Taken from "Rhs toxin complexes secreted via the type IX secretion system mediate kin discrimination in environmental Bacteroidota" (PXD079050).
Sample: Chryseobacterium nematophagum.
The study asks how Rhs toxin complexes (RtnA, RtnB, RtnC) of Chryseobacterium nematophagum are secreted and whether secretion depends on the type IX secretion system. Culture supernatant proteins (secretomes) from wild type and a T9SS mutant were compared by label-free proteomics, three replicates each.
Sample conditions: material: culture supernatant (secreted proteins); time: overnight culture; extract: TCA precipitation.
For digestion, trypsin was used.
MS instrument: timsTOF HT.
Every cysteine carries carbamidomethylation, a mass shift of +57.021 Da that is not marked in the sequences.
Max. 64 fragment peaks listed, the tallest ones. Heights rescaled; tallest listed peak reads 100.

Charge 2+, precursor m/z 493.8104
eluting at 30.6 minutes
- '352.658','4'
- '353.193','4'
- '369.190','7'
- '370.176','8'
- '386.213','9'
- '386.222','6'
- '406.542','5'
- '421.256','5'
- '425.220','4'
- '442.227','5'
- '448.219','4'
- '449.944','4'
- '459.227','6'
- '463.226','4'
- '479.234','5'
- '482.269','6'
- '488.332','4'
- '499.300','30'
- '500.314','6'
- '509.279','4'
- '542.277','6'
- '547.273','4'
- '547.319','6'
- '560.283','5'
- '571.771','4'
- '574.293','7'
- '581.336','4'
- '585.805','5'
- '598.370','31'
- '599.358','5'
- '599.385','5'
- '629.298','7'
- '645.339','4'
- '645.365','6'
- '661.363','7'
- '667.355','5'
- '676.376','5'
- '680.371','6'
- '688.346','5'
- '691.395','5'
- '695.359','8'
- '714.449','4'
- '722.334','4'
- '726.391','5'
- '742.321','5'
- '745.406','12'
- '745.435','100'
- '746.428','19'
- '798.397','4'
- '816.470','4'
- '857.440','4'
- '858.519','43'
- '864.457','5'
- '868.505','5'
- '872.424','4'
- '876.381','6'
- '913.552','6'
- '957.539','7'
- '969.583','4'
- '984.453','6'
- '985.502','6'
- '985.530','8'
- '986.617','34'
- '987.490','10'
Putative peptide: KIFVIGGPR (99%)
Calculated mass: 985.6073 Da; Matched intensity: 48%; Cleavages seen: 5 of 8; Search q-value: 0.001; Protein match: Cytidine deaminase (D1631_07635, A0A3M7LB45); Position in protein: 92-100; Neutral mass: 985.606 Da; Residues the ladder does not order: G6-R9
Peak annotations:
* 369.190 = y4-NH3
* 386.213 = y4
* 421.256 = y8-NH3²⁺
* 482.269 = y5-NH3
* 488.332 = b4
* 499.300 = y5
* 581.336 = y6-NH3
* 598.370 = y6
* 745.435 = y7
* 858.519 = y8
* 986.617 = precursor